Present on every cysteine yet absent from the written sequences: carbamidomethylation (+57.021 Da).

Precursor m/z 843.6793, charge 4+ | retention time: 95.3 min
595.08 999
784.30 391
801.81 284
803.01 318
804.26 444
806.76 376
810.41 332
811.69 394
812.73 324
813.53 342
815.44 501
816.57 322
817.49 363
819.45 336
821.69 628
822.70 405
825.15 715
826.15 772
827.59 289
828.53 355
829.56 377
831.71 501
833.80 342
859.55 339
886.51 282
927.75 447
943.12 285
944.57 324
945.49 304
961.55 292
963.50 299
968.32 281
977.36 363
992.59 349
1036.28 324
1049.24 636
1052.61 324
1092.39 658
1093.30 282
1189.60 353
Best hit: SGSISSTELQQALSQMGYNLSPQFTQLLVSR isolated at M+1
Probability: 0.25
Other candidates: SGSISSTELQQALSQMGYN[+0.9840]LSPQFTQLLVSR (prob. 0.15); SGSISSTELQQ[+0.9840]ALSQMGYNLSPQFTQLLVSR (prob. 0.05); SGSISSTELQ[+0.9840]QALSQMGYNLSPQFTQLLVSR (prob. 0.05); other (prob. 0.50)
Identified fragments for the first candidate: 825.15 = b_16++; 927.75 = y_16++; 963.50 = y_8+; 1092.39 = b_21++; 1189.60 = b_12+

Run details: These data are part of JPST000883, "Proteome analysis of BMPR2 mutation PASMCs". Derived from Mus musculus. The protease used was trypsin. Mass spectrometer: Orbitrap Fusion ETD. Fragments were measured at unit resolution, so match them within 0.5 m/z.